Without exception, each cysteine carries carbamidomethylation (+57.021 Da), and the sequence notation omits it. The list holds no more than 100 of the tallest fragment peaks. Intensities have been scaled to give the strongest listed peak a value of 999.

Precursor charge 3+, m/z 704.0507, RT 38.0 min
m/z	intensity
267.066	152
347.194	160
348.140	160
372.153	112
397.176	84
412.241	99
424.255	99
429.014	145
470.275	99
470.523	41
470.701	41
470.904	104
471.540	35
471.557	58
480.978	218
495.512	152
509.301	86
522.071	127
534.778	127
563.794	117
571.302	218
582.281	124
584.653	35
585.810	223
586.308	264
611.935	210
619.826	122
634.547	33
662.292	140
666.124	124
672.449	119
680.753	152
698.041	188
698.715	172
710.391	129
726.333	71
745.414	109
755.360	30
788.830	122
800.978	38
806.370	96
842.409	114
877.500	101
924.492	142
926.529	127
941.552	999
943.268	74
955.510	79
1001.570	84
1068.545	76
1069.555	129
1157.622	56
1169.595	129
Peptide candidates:
1. LKGQGEPLMGGTPGDALVTIR, 90%
Formula: C91H156N26O29S | Share of listed intensity explained: 29% | Backbone bonds with an ion: 6 of 20 | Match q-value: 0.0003 | From protein: Chaperone protein DnaJ, hypothetical (BruAb1_0441, Q57EU7) | Protein's organism: Brucella abortus | Neutral mass: 2109.130 Da
Peak assignments:
int(GQGE)	372.153
b8(2+)	412.241
b11(2+)	534.778
y6	672.449
parent-18(3+)	698.041
b7	710.391
b16(2+)	755.360
y9	941.552
b11	1068.545
b12	1169.595

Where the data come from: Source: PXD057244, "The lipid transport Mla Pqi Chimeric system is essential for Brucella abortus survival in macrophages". The sample material stems from Brucella abortus. Recorded for this sample: material: cell lysate; extract: Strep-tag affinity pull-down of MpcA (MagStrep XT beads). Peptides were produced with trypsin as the protease. Source instrument: timsTOF Pro.